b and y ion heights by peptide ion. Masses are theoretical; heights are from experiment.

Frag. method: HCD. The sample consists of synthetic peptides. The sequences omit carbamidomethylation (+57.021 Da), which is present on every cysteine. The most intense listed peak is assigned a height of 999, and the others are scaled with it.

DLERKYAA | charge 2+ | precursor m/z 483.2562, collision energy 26
161.092:360 "y2", 229.118:260 "b2", 304.679:80 "y5++", 324.155:80 "y3", 358.161:50 "b3", 369.201:130 "y6++", 403.214:490 "b6++", 425.743:999 "y7++", 438.732:869 "b7++", 452.250:70 "y4"
514.262:90 "b4", 608.352:190 "y5", 642.357:440 "b5", 737.394:340 "y6", 805.420:260 "b6", 876.457:20 "b7"

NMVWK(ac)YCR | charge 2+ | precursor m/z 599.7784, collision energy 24
175.119:40 "y1", 246.091:440 "b2", 335.150:50 "y2", 345.159:420 "b3", 427.703:90 "y5++", 477.237:130 "y6++", 498.213:170 "y3", 531.238:40 "b4", 542.757:30 "y7++", 668.318:250 "y4"
701.344:30 "b5", 854.398:999 "y5", 864.407:10 "b6", 953.466:549 "y6"

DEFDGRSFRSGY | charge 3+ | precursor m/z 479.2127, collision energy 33
182.081:70 "y1", 239.103:30 "y2", 245.077:110 "b2", 436.722:10 "y7++", 465.233:769 "y8++", 482.236:20 "y4", 522.747:529 "y9++", 596.281:999 "y10++", 629.304:20 "y5", 660.802:70 "y11++"
716.336:80 "y6"

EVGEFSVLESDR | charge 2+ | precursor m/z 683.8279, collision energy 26
175.119:140 "y1", 229.118:270 "b2", 286.140:90 "b3", 290.146:50 "y2", 377.178:280 "y3", 415.182:120 "b4", 476.740:60 "y8++", 506.221:440 "y4", 562.251:50 "b5", 569.772:20 "y10++"
619.305:919 "y5", 649.283:30 "b6", 718.373:380 "y6", 748.351:20 "b7", 805.405:999 "y7", 861.435:20 "b8", 952.473:869 "y8", 1081.516:100 "y9", 1138.537:839 "y10"

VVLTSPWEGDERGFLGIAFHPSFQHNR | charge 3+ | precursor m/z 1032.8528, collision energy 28
175.119:166 "y1", 199.144:541 "b2", 312.228:166 "b3", 413.276:83 "b4", 426.221:42 "y3", 443.220:83 "y7++", 511.749:125 "y8++", 585.284:83 "y9++", 620.802:83 "y10++", 705.855:83 "y12++"
788.380:42 "y6", 872.439:42 "b16++", 885.433:999 "y7", 969.504:83 "b9", 1007.014:375 "y17++", 1022.492:208 "y8", 1093.038:208 "y19++", 1106.563:83 "b20++", 1157.559:83 "y20++", 1169.560:166 "y9"
1250.599:125 "y21++", 1299.125:708 "y22++", 1342.641:375 "y23++", 1393.165:416 "y24++", 1449.707:208 "y25++", 1461.720:42 "b26++"

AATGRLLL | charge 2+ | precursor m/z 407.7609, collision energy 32
132.102:240 "y1", 143.081:210 "b2", 245.186:40 "y2", 457.252:80 "b5", 514.371:30 "y4", 570.336:80 "b6", 571.393:310 "y5", 672.440:999 "y6", 683.420:130 "b7", 743.477:150 "y7"

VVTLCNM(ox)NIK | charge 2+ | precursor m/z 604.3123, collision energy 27
147.113:80 "y1", 199.144:470 "b2", 260.197:20 "y2", 300.192:240 "b3", 374.240:40 "y3", 398.178:130 "y6++", 413.276:20 "b4", 454.720:110 "y7++", 505.244:240 "y8++", 521.275:30 "y4"
554.778:50 "y9++", 635.318:170 "y5", 795.349:759 "y6", 908.433:300 "y7", 1009.481:999 "y8", 1108.549:40 "y9"

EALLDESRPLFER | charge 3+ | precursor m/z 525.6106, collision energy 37
175.119:270 "y1", 201.087:160 "b2", 314.171:20 "b3", 331.187:20 "y5++", 409.238:30 "y6++", 451.230:60 "y3", 452.754:470 "y7++", 517.275:539 "y8++", 564.314:20 "y4", 574.788:999 "y9++"
631.330:739 "y10++", 661.367:330 "y5", 687.872:360 "y11++", 723.391:80 "y12++"

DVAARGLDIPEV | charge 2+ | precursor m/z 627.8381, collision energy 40
118.086:30 "y1", 215.103:40 "b2", 247.129:30 "y2", 286.140:40 "b3", 344.182:260 "y3", 513.278:50 "b5", 683.383:80 "b7", 798.410:999 "b8", 911.495:120 "b9", 1040.573:20 "y10"
1137.590:10 "b11"

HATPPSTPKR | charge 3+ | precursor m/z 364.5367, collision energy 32
175.119:509 "y1", 200.637:280 "y3++", 204.106:10 "b4++", 209.103:460 "b2", 251.161:30 "y4++", 303.214:150 "y2", 310.151:999 "b3", 343.203:150 "y6++", 391.730:280 "y7++", 400.267:939 "y3"
407.204:220 "b4", 501.314:220 "y4", 588.346:440 "y5", 591.289:50 "b6", 685.399:420 "y6", 782.452:50 "y7"